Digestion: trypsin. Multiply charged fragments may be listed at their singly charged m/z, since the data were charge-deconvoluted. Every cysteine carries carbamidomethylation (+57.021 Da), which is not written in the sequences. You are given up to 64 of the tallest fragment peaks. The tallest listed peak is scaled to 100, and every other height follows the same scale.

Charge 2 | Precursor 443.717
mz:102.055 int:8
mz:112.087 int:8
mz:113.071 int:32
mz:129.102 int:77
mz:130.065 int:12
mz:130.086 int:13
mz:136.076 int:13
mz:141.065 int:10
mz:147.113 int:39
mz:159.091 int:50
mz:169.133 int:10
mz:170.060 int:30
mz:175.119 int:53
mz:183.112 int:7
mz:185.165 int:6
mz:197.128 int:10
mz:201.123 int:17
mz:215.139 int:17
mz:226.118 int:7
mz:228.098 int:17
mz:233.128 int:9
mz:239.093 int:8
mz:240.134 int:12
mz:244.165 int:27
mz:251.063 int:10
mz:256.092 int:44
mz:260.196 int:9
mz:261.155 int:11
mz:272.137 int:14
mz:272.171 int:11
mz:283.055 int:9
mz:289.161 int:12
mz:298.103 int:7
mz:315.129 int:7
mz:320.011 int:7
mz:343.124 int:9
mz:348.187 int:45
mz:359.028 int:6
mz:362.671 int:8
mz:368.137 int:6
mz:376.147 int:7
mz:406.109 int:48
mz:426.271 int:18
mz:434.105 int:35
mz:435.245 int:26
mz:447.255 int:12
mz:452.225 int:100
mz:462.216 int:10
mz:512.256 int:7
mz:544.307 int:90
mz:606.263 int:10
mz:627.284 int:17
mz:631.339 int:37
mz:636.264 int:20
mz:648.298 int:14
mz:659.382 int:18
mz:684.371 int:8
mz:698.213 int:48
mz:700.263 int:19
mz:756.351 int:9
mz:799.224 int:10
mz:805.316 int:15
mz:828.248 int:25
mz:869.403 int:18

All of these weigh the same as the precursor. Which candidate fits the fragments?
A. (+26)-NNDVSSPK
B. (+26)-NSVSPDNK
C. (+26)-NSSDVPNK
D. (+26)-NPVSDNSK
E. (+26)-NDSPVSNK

Answer E: (+26)-NDSPVSNK.

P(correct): 0.85
Marked peaks: 113.071 [a1], 129.102 [y1-H2O], 130.086 [y1-NH3], 141.065 [b1], 147.113 [y1], 228.098 [a2], 256.092 [b2], 261.155 [y2], 315.129 [a3], 343.124 [b3], 348.187 [y3], 447.255 [y4], 544.307 [y5], 631.339 [y6]